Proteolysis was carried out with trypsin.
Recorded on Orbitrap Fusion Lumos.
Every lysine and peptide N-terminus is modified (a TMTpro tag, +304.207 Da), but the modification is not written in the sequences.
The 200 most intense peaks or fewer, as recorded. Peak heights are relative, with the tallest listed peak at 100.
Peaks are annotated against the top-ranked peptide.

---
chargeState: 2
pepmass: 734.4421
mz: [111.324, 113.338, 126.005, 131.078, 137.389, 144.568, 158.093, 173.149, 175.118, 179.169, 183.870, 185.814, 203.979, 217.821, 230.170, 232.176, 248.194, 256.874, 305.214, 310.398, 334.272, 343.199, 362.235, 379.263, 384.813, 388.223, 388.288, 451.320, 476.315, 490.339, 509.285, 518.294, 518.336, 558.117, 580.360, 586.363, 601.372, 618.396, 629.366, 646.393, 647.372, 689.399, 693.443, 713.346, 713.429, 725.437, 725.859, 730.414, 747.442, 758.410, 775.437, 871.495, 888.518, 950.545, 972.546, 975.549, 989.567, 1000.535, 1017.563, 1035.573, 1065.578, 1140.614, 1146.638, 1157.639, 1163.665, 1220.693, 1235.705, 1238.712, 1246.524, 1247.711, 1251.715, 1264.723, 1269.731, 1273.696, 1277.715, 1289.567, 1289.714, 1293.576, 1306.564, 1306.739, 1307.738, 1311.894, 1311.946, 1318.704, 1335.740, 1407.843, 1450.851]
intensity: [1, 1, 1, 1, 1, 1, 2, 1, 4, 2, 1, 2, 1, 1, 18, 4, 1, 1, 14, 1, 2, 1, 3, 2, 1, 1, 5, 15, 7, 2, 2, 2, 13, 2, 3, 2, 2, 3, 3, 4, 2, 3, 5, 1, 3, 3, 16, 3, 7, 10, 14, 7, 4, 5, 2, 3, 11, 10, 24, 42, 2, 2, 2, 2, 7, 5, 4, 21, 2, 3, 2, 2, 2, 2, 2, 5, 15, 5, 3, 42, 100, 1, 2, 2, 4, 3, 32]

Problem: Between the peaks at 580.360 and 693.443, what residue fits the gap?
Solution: The residue matching the gap of 113.083 is leucine or isoleucine (L/I), residue mass 113.084.

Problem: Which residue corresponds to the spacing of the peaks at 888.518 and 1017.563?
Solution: The residue mass of glutamate (E) is 129.043, which matches the gap of 129.045.

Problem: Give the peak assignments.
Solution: y1 +K 451.320; y2 +E 580.360; y3 +L 693.443; y5 +QE 950.545; b1 +G 362.235; b2 +R 518.336; b3 +Q 646.393; b4 +E 775.437; b4²⁺ 388.223; b5 +L 888.518; b6 +E 1017.563; b6²⁺ 509.285; b3-NH3 629.366; b4-NH3 758.410; b5-NH3 871.495; b6-NH3 1000.535; a2 490.339; a3 618.396; a4 747.442; a6 989.567; parent-H2O²⁺ 725.437; tag ion 305.214

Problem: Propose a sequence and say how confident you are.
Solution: GRQELEK - 98%

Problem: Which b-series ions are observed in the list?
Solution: b1, b2, b3, b4, b5 and b6.

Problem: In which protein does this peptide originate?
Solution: Myosin-14 (Myh14, Q6URW6), residues 1070 to 1076.

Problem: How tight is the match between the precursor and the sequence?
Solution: The calculated m/z is 734.4424, so the error is -0.4 ppm.

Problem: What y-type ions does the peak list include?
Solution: y1, y2, y3 and y5.